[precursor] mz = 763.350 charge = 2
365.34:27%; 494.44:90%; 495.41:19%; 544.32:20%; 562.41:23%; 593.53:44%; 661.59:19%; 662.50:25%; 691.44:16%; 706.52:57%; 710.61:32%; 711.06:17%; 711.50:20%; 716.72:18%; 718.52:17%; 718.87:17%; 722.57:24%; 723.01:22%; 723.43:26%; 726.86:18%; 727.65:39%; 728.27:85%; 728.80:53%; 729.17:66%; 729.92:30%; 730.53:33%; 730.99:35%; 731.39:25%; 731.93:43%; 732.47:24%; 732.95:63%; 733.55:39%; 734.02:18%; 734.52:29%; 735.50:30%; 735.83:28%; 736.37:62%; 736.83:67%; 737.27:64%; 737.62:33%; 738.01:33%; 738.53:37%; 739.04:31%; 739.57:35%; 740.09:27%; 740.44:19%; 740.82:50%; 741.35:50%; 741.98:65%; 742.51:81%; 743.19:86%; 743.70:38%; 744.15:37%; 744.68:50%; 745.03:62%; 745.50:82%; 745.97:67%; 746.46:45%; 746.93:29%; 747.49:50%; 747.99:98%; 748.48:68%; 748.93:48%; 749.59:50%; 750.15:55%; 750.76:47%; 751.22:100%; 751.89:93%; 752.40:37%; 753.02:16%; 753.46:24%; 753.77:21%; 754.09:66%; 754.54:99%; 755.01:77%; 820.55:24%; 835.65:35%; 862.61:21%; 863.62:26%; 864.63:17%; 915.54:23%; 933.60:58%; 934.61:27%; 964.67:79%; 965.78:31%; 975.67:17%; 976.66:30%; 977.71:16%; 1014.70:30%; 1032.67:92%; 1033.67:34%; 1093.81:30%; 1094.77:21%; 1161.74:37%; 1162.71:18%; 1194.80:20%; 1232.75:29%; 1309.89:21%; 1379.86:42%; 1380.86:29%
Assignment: DTDTEEELVEAFK (99%)
Chemical formula: C65H100N14O28 | Share of listed intensity explained: 22% | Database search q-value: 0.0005 | Neutral mass: 1524.685 Da
Assigned peaks: prec-H2O++ at 754.54; b9+ at 1032.67; y4+ at 494.44; y8+ at 964.67; b8+ at 933.60; y6+ at 706.52; y5+ at 593.53; y7+ at 835.65; b9+ isotope at 1033.67; y8+ isotope at 965.78; y9+ at 1093.81; b11+ at 1232.75; y3+ at 365.34; b8+ isotope at 934.61; b7+ at 820.55; b8-H2O+ at 915.54; b5+ at 562.41; y11+ at 1309.89; y9+ isotope at 1094.77; b5-H2O+ at 544.32; y10+ at 1194.80; y4+ isotope at 495.41; b6+ at 691.44

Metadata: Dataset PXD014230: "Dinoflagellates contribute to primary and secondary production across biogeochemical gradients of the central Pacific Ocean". Conditions of this sample: organism: marine plankton community; material: particulate biomass on filter; setting: 300 m depth; station: 5. The proteins underwent trypsin digestion. The instrument used was Orbitrap Fusion. Fragment tolerance: 0.5 m/z.